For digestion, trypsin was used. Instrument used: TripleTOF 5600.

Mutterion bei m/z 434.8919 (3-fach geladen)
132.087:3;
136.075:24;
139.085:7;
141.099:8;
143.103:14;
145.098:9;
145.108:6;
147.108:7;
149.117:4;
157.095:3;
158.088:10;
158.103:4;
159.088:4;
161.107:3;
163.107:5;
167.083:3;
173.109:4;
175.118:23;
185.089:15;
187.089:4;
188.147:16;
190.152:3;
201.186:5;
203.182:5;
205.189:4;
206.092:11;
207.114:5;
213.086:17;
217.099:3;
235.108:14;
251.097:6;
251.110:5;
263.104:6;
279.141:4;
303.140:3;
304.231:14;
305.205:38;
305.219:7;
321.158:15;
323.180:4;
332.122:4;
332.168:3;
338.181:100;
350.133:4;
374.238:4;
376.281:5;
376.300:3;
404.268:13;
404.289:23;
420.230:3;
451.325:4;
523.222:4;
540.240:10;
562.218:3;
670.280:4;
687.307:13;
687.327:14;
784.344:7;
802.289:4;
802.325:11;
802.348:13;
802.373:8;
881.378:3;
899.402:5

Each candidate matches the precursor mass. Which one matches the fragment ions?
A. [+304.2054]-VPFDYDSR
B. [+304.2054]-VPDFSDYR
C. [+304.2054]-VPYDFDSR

B, sequence [+304.2054]-VPDFSDYR. Matched b and y ions by option: 5 for A, 7 for B and 4 for C.

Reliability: 0.99
Identified fragments:
ion	m/z
y1 +R	175.118
y2 +Y	338.181
y4 +SD	540.240
y5 +F	687.307
y6 +D	802.348
y7 +P	899.402
b1 +[+304.2054]-V	404.289
y2-NH3	321.158
y4-NH3	523.222
y5-NH3	670.280
y7-H2O	881.378
a1	376.281
int. FS-CO	207.114
int. PD	213.086
int. FS-H2O	217.099
int. FS	235.108
int. DF	263.104
int. DFS-H2O	332.122
int. DFS	350.133
Y immonium	136.075